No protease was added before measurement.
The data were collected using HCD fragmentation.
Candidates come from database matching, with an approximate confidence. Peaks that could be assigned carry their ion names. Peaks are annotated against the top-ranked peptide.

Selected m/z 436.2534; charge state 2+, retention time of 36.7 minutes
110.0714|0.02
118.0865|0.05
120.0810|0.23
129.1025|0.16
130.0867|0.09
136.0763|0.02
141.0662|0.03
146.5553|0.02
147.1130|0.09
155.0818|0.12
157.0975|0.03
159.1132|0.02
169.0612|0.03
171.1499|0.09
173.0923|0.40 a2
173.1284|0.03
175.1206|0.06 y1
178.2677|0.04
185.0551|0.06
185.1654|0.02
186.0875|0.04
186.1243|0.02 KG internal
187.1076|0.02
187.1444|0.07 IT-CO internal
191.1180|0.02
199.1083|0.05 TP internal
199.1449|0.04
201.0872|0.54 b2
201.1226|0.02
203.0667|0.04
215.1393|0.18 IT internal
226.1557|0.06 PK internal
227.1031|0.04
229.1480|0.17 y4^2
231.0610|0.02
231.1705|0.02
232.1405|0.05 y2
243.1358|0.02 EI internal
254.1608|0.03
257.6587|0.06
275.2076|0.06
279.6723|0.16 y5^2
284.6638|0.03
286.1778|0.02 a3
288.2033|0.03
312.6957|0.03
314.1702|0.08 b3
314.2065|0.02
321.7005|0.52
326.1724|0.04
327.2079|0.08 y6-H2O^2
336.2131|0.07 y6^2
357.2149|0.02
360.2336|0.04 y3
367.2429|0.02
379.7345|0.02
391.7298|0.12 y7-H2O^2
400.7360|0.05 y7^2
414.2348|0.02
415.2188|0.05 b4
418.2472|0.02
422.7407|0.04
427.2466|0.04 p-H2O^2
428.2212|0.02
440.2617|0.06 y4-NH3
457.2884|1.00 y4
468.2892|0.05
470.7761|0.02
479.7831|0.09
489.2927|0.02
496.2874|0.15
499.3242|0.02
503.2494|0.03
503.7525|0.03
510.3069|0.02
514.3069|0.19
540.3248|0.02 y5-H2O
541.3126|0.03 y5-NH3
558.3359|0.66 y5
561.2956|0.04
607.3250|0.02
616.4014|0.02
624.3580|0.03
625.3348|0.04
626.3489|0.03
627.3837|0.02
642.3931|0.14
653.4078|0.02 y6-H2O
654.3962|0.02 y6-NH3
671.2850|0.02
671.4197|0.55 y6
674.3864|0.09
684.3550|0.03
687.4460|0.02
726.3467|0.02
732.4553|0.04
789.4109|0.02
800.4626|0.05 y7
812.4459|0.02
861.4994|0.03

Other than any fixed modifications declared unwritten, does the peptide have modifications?
No.

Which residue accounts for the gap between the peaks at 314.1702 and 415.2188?
With a residue mass of 101.0477, threonine (T) matches the gap of 101.0486.

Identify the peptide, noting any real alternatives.
AEITPKGR 0.99